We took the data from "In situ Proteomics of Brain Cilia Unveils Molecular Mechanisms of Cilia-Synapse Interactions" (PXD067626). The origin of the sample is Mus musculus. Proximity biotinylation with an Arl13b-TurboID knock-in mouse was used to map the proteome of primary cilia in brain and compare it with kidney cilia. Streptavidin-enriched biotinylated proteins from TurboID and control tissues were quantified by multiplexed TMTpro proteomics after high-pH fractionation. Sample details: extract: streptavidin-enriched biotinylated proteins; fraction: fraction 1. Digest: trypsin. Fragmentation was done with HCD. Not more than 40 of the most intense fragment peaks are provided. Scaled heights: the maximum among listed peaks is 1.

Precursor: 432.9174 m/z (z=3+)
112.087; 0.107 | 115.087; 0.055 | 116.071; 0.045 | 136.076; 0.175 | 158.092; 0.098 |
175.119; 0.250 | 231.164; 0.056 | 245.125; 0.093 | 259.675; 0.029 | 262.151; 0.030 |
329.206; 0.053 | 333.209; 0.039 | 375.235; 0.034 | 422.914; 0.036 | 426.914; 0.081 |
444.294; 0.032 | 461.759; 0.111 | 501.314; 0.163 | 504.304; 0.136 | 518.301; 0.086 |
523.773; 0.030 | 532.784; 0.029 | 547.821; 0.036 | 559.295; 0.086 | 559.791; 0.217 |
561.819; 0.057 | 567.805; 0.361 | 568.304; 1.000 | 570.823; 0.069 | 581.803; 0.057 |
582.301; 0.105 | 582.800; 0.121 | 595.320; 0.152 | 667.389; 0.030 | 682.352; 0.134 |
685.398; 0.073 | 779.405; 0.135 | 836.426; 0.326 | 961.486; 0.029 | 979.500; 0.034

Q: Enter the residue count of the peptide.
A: It contains 9 residues.

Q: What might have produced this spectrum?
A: (+304.21)-RGPSYGLSR
Confidence in the match: very strong
Also possible: none in contention

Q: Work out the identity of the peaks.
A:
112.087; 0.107 imm. R-NH3 | 115.087; 0.055 unassigned | 116.071; 0.045 unassigned | 136.076; 0.175 imm. Y | 158.092; 0.098 y1-NH3 |
175.119; 0.250 y1 | 231.164; 0.056 b1++ | 245.125; 0.093 y2-NH3 | 259.675; 0.029 b2++ | 262.151; 0.030 y2 |
329.206; 0.053 unassigned | 333.209; 0.039 unassigned | 375.235; 0.034 y3 | 422.914; 0.036 unassigned | 426.914; 0.081 p-H2O+++ |
444.294; 0.032 unassigned | 461.759; 0.111 b6++ | 501.314; 0.163 b2-NH3 | 504.304; 0.136 unassigned | 518.301; 0.086 b7++ |
523.773; 0.030 unassigned | 532.784; 0.029 unassigned | 547.821; 0.036 unassigned | 559.295; 0.086 unassigned | 559.791; 0.217 unassigned |
561.819; 0.057 b8++ | 567.805; 0.361 unassigned | 568.304; 1.000 unassigned | 570.823; 0.069 unassigned | 581.803; 0.057 unassigned |
582.301; 0.105 unassigned | 582.800; 0.121 unassigned | 595.320; 0.152 y5 | 667.389; 0.030 unassigned | 682.352; 0.134 y6 |
685.398; 0.073 b4-NH3 | 779.405; 0.135 y7 | 836.426; 0.326 y8 | 961.486; 0.029 unassigned | 979.500; 0.034 unassigned

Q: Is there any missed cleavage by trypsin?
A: The number of missed sites is 1: after R1.

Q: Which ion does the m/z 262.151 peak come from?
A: The ion y2 accounts for m/z 262.151: the last 2 residues (SR), charge 1+.

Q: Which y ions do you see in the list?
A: y1, y2, y3, y5, y6, y7 and y8.